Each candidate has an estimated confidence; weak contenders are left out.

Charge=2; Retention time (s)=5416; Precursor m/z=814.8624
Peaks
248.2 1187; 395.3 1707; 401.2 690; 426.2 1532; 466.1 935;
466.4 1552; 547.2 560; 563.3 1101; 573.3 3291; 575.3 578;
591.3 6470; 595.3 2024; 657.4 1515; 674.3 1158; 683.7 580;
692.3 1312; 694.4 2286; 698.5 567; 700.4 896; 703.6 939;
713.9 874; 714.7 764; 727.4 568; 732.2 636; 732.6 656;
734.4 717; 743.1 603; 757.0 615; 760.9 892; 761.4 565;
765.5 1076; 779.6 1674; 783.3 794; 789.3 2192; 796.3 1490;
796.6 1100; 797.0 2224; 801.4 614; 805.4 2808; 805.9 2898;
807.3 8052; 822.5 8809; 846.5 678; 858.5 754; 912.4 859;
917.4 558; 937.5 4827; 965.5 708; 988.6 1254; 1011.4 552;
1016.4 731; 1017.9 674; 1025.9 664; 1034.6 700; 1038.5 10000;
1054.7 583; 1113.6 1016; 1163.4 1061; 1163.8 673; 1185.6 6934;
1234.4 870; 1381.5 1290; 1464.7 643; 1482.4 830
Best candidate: C[Pyro-carbamidomethyl]GDKFTDGAVEAFTK, probability 90%
Modified residues: cyclised carbamidomethylation on C1; Matched intensity: 73%; Bond coverage: 11 of 14; Source protein: VDE lipocalin domain-containing protein (AB1Y20_002435, A0AB34J932); Order not shown by the fragments: C1-D3, T14-K15
Identified fragments: 248.2 -> y2 | 395.3 -> y3 | 466.4 -> y4 | 595.3 -> y5 | 694.4 -> y6 | 765.5 -> y7 | 822.5 -> y8 | 937.5 -> y9 | 1038.5 -> y10 | 1185.6 -> y11 | 657.4 -> y12^2+ | 591.3 -> b5 | 692.3 -> b6 | 807.3 -> b7 | 1034.6 -> b10 | 1163.4 -> b11 | 1234.4 -> b12 | 1381.5 -> b13 | 805.4 -> y8-NH3 | 734.4 -> y14-H2O^2+ | 426.2 -> b4-H2O | 573.3 -> b5-H2O | 674.3 -> b6-H2O | 789.3 -> b7-H2O | 917.4 -> b9-H2O | 1016.4 -> b10-H2O | 1464.7 -> b14-H2O | 563.3 -> a5 | 805.9 -> prec-H2O^2+

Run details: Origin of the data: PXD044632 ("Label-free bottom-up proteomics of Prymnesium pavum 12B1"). Organism(s): Prymnesium parvum. Sample conditions: strain: 12B1; material: lyophilized cell pellet; extract: tryptic peptides (urea/SDS lysate). Protease used: trypsin. Fragment spectra were generated by CID and measured on Orbitrap Fusion. Fragment masses are of low resolution, good to about 0.5 m/z.